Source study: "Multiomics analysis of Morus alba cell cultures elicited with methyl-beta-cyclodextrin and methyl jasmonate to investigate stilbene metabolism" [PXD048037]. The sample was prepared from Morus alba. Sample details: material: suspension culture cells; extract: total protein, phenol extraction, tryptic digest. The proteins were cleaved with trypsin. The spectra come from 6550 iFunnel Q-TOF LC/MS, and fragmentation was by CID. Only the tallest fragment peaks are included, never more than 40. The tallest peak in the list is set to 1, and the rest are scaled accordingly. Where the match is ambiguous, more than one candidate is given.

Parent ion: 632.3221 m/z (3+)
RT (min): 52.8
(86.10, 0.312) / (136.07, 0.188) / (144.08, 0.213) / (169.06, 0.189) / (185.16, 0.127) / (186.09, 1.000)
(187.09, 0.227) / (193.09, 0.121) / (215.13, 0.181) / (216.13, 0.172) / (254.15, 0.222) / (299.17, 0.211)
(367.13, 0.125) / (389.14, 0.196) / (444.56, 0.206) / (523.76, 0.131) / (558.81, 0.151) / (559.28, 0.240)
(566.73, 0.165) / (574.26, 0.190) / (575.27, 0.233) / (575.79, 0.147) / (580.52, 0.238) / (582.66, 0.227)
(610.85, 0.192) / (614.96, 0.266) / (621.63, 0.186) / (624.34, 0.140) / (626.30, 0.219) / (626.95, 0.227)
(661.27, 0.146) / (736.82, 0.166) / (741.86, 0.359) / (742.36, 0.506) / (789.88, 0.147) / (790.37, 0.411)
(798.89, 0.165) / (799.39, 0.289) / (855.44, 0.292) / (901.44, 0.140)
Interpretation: ANLNGYLSYHTGQSLEK - 90%
Molecular formula: C83H127N23O28; Monoisotopic mass: 1893.9221 Da; Mass error: +11.8 ppm; Bond coverage: 4 of 16; Stretches of unproven order: A1-N2, G5-L7, S8-K17
Interpreted peaks:
L/I immonium: 86.10
Y immonium: 136.07
b2: 186.09
b3: 299.17
y10++: 575.27
precursor-H2O+++: 626.30
y13++: 741.86
y13++ isotope: 742.36
y14-H2O++: 789.88
y14-NH3++: 790.37
y14++: 798.89
y14++ isotope: 799.39
y15++: 855.44